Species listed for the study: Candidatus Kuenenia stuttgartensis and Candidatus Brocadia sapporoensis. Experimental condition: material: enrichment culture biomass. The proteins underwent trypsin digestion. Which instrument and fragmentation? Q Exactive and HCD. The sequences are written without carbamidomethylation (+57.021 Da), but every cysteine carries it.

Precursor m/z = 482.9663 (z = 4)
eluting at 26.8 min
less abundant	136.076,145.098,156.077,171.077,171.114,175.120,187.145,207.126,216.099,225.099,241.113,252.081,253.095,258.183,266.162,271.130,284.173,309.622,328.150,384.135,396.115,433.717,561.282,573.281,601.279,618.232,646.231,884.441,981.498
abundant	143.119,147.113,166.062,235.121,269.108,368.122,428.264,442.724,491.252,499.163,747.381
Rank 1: MHDDFSTNPHSVNYHK (0.99)
Calculated monoisotopic mass: 1927.8271 Da | Mass error: +4.6 ppm | Matched intensity: 67% | Bond coverage: 10 of 15 | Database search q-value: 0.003 | Neutral mass: 1927.836 Da | Cleavage: one end was not made by the enzyme
Matched peaks: y1 (147.113) | y2 (284.173) | y4 (561.282) | y6 (747.381) | y7 (884.441) | y7++ (442.724) | y8 (981.498) | y8++ (491.252) | b2 (269.108) | b3 (384.135) | b4 (499.163) | b5 (646.231) | y2-H2O (266.162) | y7-H2O++ (433.717) | a2 (241.113) | a5 (618.232) | internal PH-CO (207.126) | internal TN (216.099) | internal HS (225.099) | internal PH (235.121) | internal HD (253.095) | internal HDD (368.122) | imm Y (136.076)